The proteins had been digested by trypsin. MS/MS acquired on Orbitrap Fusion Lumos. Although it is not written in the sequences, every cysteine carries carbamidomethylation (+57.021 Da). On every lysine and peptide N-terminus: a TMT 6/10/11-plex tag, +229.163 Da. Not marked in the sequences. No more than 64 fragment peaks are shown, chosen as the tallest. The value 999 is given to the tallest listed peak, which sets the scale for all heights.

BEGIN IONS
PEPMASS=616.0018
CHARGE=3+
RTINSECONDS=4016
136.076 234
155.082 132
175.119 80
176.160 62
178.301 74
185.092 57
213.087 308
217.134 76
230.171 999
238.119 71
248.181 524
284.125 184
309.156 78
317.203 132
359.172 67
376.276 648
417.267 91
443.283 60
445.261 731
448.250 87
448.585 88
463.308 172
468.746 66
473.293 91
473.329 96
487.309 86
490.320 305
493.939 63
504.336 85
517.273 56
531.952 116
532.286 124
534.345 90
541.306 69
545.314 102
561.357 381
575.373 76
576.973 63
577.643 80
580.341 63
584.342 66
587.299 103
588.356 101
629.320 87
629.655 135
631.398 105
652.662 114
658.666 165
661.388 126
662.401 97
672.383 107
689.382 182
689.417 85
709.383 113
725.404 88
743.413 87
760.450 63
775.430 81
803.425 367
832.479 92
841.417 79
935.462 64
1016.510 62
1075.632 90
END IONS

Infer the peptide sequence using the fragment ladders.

The precursor, m/z 616.0018 with charge state 3+, has neutral mass 1844.984 Da.

y ions in order from the C-terminus, measured from water plus a proton (19.018):
y1 376.276: +357.258 = K(+229.16)
y2 490.320: +114.044 = N
y3 561.357: +71.037 = A
y4 689.417: +128.060 = Q
y5 760.450: +71.033 = A
Beyond the last y ion, up to the whole peptide (MH+): 1085.54 = a stretch that the mass alone does not identify

The b-ion series, read from the N-terminus, with a start of 1.007 (one proton):
b1 317.203: +316.196 = S with the terminal +229.16
b2 445.261: +128.058 = Q
b4 689.382: +244.121 = a gap that may be F + P, or L/I + M (this step gives no order)
b5 803.425: +114.043 = N

Between the cleavages of b 803.425 and y 760.450, by the precursor mass: 283.12 = a gap that may be P + W (this step gives no order)

From these steps alone: SQ(244.121 Da)N(283.12 Da)AQANK.

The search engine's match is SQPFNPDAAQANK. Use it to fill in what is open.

The gap of 244.121 is PF, calculated 244.121.
The gap of 283.12 is PDA, calculated 283.117.
The peptide's calculated mass is 1844.979 Da.

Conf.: very strong, 99%
Assignments: 376.276 -> y1; 490.320 -> y2; 561.357 -> y3; 689.417 -> y4; 760.450 -> y5; 317.203 -> b1; 445.261 -> b2; 689.382 -> b4; 803.425 -> b5; 473.293 -> y2-NH3; 672.383 -> y4-NH3; 417.267 -> a2; 661.388 -> a4; 775.430 -> a5; 284.125 -> PDA internal; 359.172 -> PFN internal; 230.171 -> intact tag